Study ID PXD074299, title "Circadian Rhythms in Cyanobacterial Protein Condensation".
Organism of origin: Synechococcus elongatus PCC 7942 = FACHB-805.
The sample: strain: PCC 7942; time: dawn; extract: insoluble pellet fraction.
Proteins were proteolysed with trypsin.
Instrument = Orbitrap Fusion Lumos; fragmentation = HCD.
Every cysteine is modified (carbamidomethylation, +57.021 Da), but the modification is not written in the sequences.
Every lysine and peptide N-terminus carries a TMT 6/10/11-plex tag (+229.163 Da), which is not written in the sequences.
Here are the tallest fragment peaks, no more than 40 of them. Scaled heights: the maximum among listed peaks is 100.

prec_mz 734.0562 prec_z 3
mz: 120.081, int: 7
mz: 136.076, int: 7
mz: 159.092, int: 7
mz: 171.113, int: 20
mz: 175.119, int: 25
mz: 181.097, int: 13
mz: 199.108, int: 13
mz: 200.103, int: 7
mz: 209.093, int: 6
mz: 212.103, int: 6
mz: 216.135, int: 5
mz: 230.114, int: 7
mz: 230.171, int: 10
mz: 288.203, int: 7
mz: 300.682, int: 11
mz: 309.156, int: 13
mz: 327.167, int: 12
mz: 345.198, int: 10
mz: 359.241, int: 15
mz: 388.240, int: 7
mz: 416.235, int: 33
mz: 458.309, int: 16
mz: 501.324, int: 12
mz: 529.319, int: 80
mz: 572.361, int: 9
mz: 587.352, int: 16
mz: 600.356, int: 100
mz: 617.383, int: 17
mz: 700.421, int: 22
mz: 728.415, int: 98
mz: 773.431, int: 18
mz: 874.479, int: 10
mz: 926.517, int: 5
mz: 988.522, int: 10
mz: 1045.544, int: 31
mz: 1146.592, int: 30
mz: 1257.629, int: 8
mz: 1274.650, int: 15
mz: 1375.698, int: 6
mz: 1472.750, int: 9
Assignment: DALAQPTQTGNTWEVALR [0.99]
Molecular formula: C93[13C]4H155N26[15N]O31 | Monoisotopic mass: 2199.1487 Da | Bonds covered: 17 of 17 | Precursor neutral mass: 2199.147 Da | Residues the ladder does not order: none
Explained peaks: 159.09: imm. W, 171.11: int VA, 175.12: y1, 181.10: int PT-H2O, 199.11: int PT, 200.10: int AQ, 212.10: int TQ-H2O, 230.11: int TQ, 230.17: tag ion, 288.20: y2, 309.16: int QPT-H2O, 327.17: int QPT, 345.20: b1, 359.24: y3, 388.24: a2, 416.24: b2, 458.31: y4, 501.32: a3, 529.32: b3, 572.36: a4, 587.35: y5, 600.36: b4, 700.42: a5, 728.42: b5, 773.43: y6, 874.48: y7, 926.52: b7, 988.52: y8, 1045.54: y9, 1146.59: y10, 1257.63: y11-NH3, 1274.65: y11, 1375.70: y12, 1472.75: y13